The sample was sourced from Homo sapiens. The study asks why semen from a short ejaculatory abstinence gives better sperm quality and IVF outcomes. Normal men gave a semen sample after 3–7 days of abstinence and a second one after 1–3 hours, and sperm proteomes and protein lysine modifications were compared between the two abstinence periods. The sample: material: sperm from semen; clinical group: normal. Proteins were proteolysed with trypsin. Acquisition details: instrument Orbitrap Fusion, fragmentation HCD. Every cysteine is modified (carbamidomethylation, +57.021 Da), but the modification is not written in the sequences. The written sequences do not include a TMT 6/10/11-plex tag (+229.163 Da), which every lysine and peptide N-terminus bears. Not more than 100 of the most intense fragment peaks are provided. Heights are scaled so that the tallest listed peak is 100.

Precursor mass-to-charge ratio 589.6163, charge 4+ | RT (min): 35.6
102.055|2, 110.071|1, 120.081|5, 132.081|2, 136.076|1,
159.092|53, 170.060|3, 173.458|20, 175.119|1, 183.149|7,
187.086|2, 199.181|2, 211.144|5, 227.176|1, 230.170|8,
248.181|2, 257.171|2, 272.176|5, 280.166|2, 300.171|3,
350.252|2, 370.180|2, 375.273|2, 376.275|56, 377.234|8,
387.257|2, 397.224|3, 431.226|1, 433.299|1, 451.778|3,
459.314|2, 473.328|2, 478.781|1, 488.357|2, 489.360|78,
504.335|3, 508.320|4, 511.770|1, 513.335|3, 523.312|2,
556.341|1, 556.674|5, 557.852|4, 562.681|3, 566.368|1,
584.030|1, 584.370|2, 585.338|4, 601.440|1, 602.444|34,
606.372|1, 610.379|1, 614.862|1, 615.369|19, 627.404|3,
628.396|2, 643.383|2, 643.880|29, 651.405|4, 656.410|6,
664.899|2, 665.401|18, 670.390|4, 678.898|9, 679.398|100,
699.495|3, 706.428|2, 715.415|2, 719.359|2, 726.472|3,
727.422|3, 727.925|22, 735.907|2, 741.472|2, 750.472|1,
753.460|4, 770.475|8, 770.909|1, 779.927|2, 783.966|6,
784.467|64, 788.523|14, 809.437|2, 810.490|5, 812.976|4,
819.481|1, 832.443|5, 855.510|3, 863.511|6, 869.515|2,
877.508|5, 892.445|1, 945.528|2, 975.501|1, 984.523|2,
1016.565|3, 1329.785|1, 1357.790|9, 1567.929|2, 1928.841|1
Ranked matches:
1. WKELVDGAPLWLLK	99%
Mods: only the fixed ones
Molecular formula: C106[13C]12H186N21[15N]3O25
Monoisotopic mass: 2354.4335 Da
Share of listed intensity explained: 71%
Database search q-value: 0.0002
Source protein: F-box only protein 2 (FBXO2, Q9UK22)
Organism: Homo sapiens
Measured neutral mass: 2354.436 Da
Peak assignments:
b8^2 679.40
y2 489.36
b10^2 784.47
y1 376.28
W immonium 159.09
y3 602.44
b7^2 643.88
b9^2 727.93
b6^2 615.37
y4 788.52
b8 1357.79
tag ion 230.17
internal PL-CO 183.15
internal LW-CO 272.18
internal PL 211.14
b11^2 877.51
b5^2 557.85
b4^2 508.32
b8-H2O^2 670.39
b3^2 451.78
internal PLW 397.22
internal LW 300.17
internal LL-CO 199.18
b2^2 387.26
E immonium 102.06
b10 1567.93
internal LL 227.18
Apparently also in the isolation window: CIESLIAVFQK [z=3] - y2 504.34, y3 651.41, b4 719.36, y4 750.47, b5 832.44, b6 945.53, b7 1016.57